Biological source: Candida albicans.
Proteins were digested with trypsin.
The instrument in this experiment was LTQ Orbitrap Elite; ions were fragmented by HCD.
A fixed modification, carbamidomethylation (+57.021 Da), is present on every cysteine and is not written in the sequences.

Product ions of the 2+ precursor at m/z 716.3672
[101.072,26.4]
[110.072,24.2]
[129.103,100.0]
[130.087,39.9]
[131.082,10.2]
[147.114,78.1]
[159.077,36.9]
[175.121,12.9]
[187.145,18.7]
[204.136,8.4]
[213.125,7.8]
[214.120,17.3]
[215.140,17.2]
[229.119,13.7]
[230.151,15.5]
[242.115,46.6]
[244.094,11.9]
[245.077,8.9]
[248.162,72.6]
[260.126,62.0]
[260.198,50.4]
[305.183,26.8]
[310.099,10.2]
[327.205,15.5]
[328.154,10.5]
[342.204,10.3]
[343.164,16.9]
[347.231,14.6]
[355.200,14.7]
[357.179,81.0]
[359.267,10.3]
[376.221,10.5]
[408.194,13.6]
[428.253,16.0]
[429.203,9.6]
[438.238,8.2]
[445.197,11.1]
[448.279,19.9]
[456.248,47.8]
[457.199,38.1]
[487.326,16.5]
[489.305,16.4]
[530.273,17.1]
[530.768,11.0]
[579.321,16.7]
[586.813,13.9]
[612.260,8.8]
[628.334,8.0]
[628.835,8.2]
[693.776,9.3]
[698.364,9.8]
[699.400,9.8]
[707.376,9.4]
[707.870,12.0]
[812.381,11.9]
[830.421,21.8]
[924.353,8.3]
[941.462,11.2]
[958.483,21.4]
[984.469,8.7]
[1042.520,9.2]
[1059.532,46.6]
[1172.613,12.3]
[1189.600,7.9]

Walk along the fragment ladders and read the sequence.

With m/z 716.3672 and charge 2+, the precursor has a neutral mass of 1430.720 Da.

The y ions, taken from the C-terminus, build up from water plus a proton (19.018):
y1 147.114: +128.096 = K
y2 248.162: +101.048 = T
y3 347.231: +99.069 = V
y4 448.279: +101.048 = T
y5 579.321: +131.042 = M
y7 830.421: +251.100 = tentatively H + N, order unknown
y8 958.483: +128.062 = Q
y9 1059.532: +101.049 = T
y10 1172.613: +113.081 = L/I
How far from the last y ion to MH+? 259.11 = tentatively C(+57.02) + V, or M + Q, order unknown

Reading the b ions from the N-terminus, with a proton (1.007) as the start:
b2 159.077: +158.070 = tentatively A + S, or G + T, order unknown
b3 260.126: +101.049 = T
b? 984.469: +724.343 = a gap (residues unknown)

That gives <158.070>TLTQ<251.100>MTVTK; these steps do not settle the rest. Read L as L or I.

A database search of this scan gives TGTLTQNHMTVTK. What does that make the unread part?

158.070: TG, 158.069 by calculation
251.100: NH, 251.102 by calculation
Whole peptide: calculated 1430.719 Da, measured 1430.720.

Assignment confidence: 0.99
Peak assignments: y1-H2O 129.103, y1 147.114, y2 248.162, b3 260.126, b5-H2O 456.248, b3-H2O 242.115, y9 1059.532, y1-NH3 130.087, b2 159.077, immonium Q 101.072, immonium H 110.072, y7 830.421, y8 958.483, y4 448.279, int TL-CO 187.145, int TL 215.140, y9++ 530.273, y5 579.321, y2-H2O 230.151, b4-H2O 355.200, y3 347.231, y10++ 586.813, y10 1172.613, y8-NH3 941.462, a2 131.082, y6-H2O 698.364, b9 984.469, y11-H2O++ 13C 628.835, y11-H2O++ 628.334